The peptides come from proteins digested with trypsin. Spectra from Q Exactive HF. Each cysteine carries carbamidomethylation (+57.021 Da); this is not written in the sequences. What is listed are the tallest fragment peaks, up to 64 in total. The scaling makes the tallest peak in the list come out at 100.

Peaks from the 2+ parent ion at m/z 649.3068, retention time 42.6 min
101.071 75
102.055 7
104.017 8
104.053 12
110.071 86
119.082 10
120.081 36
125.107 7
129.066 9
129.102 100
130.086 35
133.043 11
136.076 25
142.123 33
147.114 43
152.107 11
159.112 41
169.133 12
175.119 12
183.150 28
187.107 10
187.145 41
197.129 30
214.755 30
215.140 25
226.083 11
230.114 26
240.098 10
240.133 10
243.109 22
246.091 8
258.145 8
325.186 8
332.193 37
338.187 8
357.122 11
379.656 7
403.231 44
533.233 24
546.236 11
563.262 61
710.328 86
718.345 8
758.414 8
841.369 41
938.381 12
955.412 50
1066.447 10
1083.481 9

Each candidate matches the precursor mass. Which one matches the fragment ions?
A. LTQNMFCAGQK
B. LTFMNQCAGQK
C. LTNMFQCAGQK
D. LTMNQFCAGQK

A

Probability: 99%
Peak assignments:
- y1 +K, 147.114
- y3 +GQ, 332.193
- y4 +A, 403.231
- y5 +C, 563.262
- y6 +F, 710.328
- y7 +M, 841.369
- y8 +N, 955.412
- y9 +Q, 1083.481
- b2 +LT, 215.140
- y1-H2O, 129.102
- y1-NH3, 130.086
- y2-NH3, 258.145
- y5-NH3, 546.236
- y8-NH3, 938.381
- y9-NH3, 1066.447
- b2-H2O, 197.129
- b3-H2O, 325.186
- a2, 187.145
- int AG, 129.066
- int TQ, 230.114
- int QN, 243.109
- int NM, 246.091
- imm. Q, 101.071
- imm. M, 104.053
- imm. F, 120.081
- imm. C(cam), 133.043